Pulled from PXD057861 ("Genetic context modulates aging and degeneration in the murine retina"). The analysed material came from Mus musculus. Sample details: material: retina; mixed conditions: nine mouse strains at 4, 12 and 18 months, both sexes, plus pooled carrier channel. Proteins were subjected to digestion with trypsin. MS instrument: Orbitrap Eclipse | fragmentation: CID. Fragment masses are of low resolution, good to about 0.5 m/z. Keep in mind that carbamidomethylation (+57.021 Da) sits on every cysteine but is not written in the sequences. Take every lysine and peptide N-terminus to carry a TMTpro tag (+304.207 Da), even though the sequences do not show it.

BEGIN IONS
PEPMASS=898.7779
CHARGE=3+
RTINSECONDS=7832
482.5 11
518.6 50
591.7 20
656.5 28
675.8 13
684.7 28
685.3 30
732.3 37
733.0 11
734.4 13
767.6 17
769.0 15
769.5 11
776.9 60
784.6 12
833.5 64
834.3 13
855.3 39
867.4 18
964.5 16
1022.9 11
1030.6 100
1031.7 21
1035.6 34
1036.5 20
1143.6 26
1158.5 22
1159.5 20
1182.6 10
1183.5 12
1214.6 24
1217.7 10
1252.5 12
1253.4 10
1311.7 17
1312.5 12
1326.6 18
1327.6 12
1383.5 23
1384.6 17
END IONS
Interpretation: SLAQEMAFEGPAPVESLGGEEEI
Reliability: 0.90
Modifications: only the fixed ones
Molecular formula: C111[13C]7H185N25[15N]2O42S
Calculated mass: 2693.3067 Da
Precursor error: +1.9 ppm
Matched intensity: 34%
Backbone bonds with an ion: 8 of 22
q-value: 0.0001
Protein: Dickkopf-related protein 3 (Dkk3, Q9QUN9)
Protein's organism: Mus musculus
Fragment annotation: y11 at 1158.5 | y13 at 1326.6 | b6 at 964.5 | b7 at 1035.6 | b8 at 1182.6 | b9 at 1311.7 | b9²⁺ at 656.5 | b12²⁺ at 769.0 | b14²⁺ at 867.4 | b21²⁺ at 1217.7 | b5 or y8 at 833.5 | b7 iso1 at 1036.5 | y11 iso1 at 1159.5 | b9 iso1 at 1312.5 | y13 iso1 at 1327.6